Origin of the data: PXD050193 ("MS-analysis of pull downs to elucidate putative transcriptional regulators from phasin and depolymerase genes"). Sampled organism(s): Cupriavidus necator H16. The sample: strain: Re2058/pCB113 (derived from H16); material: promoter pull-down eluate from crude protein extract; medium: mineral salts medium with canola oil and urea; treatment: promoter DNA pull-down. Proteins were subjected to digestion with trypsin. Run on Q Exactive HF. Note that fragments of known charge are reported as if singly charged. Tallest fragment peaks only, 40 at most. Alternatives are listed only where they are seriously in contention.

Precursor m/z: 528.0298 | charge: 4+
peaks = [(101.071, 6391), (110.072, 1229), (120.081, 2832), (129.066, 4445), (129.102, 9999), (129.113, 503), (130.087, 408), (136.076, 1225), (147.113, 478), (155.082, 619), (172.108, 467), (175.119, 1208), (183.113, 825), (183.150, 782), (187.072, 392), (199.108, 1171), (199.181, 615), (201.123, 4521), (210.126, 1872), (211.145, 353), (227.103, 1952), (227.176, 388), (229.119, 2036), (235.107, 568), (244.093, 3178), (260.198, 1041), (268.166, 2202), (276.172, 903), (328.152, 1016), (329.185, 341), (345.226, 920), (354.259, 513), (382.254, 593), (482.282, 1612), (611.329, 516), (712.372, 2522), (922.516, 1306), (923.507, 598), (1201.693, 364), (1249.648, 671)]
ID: GADLLDFKPETPITEHGLR
Reliability: 99%
Not ruled out: none close
Precursor mass error: -0.1 ppm; Matched intensity: 65%; Cleavages seen: 9 of 18
Labelled peaks: a2 = 101.071; internal DL-CO = 201.123; b2 = 129.066; b3 = 244.093; F immonium = 120.081; y6 = 712.372; internal DL = 229.119; internal PE = 227.103; y4 = 482.282; y8 = 922.516; H immonium = 110.072; y1 = 175.119; internal TP = 199.108; internal PET = 328.152; y3 = 345.226; internal FK = 276.172; internal PI-CO = 183.150; y11 = 1249.648; internal LL-CO = 199.181; y5 = 611.329; R immonium = 129.113; internal AD = 187.072; internal LL = 227.176; internal PI = 211.145